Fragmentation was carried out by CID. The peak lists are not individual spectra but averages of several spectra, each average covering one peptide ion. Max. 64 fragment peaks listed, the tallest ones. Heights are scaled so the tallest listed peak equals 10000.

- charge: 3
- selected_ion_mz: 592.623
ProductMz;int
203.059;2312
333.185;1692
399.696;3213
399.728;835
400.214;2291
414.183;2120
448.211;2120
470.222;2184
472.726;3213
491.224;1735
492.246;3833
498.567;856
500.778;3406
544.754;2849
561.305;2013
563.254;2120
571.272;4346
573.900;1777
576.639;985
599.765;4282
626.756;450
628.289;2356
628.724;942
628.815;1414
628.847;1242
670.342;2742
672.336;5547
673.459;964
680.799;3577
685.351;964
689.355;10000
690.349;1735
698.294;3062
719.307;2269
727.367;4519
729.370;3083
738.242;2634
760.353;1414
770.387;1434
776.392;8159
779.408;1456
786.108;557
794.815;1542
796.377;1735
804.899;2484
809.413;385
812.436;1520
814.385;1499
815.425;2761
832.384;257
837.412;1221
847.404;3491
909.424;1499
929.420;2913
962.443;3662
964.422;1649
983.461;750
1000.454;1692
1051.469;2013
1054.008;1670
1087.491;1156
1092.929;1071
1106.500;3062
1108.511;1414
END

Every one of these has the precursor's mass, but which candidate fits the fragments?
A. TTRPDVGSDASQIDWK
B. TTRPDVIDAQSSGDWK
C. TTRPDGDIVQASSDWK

The answer is TTRPDVGSDASQIDWK, option A. The b and y ions that match come to 15 for A, 5 for B and 4 for C.

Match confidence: confident, 99%
Assignments:
| m/z | ion |
|---|---|
| 689.355 | y5 |
| 776.392 | y6 |
| 672.336 | y5-NH3 |
| 727.367 | b7 |
| 571.272 | b5 |
| 599.765 | b12-NH3++ |
| 962.443 | y8 |
| 847.404 | y7 |
| 472.726 | y8-H2O++ |
| 1106.500 | y10 |
| 929.420 | b9 |
| 544.754 | y10-H2O++ |
| 670.342 | b6 |
| 400.214 | internal ASQI |
| 470.222 | internal TRPD |
| 448.211 | y3 |
| 561.305 | y4 |
| 690.349 | y5 isotope |
| 796.377 | b8-H2O |
| 333.185 | y2 |
| 1000.454 | b10 |
| 814.385 | b8 |
| 1087.491 | b11 |